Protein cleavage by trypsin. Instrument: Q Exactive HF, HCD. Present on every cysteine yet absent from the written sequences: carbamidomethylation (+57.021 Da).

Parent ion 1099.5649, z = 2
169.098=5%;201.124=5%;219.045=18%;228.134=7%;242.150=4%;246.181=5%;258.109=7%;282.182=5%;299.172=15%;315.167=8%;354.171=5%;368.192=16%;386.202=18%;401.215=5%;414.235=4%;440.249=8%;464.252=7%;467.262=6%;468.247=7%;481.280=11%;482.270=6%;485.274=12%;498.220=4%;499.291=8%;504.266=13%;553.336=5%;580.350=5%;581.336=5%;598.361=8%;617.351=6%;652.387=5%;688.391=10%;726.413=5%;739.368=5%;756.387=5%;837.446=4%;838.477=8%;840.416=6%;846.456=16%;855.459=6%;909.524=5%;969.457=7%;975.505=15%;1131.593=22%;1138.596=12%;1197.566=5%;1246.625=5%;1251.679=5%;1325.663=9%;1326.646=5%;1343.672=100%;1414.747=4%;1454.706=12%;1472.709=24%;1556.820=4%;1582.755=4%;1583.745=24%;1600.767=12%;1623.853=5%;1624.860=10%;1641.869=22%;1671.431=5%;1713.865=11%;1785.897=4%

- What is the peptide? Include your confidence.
  VSLNALQEPDGVEGTAIEEVK 99%

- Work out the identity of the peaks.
  * 169.098 = b2-H2O
* 201.124 = internal SL
* 228.134 = internal LN
* 242.150 = internal LQ
* 246.181 = y2
* 258.109 = internal QE
* 282.182 = b3-H2O
* 299.172 = internal LNA
* 315.167 = internal SLN
* 386.202 = internal SLNA
* 414.235 = b4
* 467.262 = b5-H2O
* 468.247 = b5-NH3
* 485.274 = b5
* 498.220 = internal PDGVE
* 504.266 = y4
* 580.350 = b6-H2O
* 581.336 = b6-NH3
* 598.361 = b6
* 617.351 = y5
* 688.391 = y6
* 726.413 = b7
* 837.446 = b8-H2O
* 846.456 = y8
* 855.459 = b8
* 975.505 = y9
* 1131.593 = y11
* 1246.625 = y12
* 1325.663 = y13-H2O
* 1326.646 = y13-NH3
* 1343.672 = y13
* 1454.706 = y14-H2O
* 1472.709 = y14
* 1582.755 = y15-H2O
* 1583.745 = y15-NH3
* 1600.767 = y15
* 1713.865 = y16

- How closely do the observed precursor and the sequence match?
  The mass error is +1.7 ppm, as the calculated m/z is 1099.5630.